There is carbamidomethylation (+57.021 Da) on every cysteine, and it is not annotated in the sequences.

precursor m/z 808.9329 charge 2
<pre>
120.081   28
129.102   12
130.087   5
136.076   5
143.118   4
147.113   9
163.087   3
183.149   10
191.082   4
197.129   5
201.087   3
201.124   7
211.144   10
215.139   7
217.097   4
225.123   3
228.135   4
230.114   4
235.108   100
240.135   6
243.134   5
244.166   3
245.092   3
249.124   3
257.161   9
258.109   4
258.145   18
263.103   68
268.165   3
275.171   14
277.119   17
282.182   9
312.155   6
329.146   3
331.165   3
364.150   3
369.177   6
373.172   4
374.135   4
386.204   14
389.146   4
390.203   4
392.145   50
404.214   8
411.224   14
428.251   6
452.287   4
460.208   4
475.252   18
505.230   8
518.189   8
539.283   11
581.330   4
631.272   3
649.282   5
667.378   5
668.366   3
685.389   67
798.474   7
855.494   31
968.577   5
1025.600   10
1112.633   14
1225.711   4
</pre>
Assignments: y1+ +K = 147.113; y2+ +Q = 275.171; y3+ +E = 404.214; y4+ +A = 475.252; y6+ +PL = 685.389; y7+ +L = 798.474; y8+ +G = 855.494; y8++ = 428.251; y9+ +I = 968.577; y10+ +G = 1025.600; y11+ +S = 1112.633; y12+ +L = 1225.711; b2+ +DF = 263.103; b3+ +E = 392.145; b4+ +L = 505.230; b6+ +SG = 649.282; y1-H2O+ = 129.102; y1-NH3+ = 130.087; y2-H2O+ = 257.161; y2-NH3+ = 258.145; y3-H2O+ = 386.204; y6-H2O+ = 667.378; y6-NH3+ = 668.366; b2-H2O+ = 245.092; b3-H2O+ = 374.135; b6-H2O+ = 631.272; a2+ = 235.108; a3+ = 364.150; internal-LP-CO = 183.149; internal-AE = 201.087; internal-LS = 201.124; internal-LP = 211.144; internal-EL-CO = 215.139; internal-EL-H2O = 225.123; internal-GIG = 228.135; internal-EQ-CO = 230.114; internal-EL = 243.134; internal-FE-CO = 249.124; internal-EQ = 258.109; internal-GLP = 268.165; internal-FE = 277.119; internal-PLA = 282.182; internal-AEQ = 329.146; internal-FEL = 390.203; internal-PLAE = 411.224; internal-PLAEQ = 539.283; imm. F = 120.081
Plausible peptides:
* DFELSGIGLPLAEQK - 99%
Mods: none; Molecular formula: C73H117N17O24; Precursor mass error: +3.4 ppm; Bonds covered: 12 of 14; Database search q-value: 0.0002; Precursor neutral mass: 1615.851 Da

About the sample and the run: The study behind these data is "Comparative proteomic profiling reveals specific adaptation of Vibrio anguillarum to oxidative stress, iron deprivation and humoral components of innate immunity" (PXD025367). The sample comes from Vibrio anguillarum. Proteolytic enzyme: trypsin. Data were collected with HCD fragmentation on Q Exactive.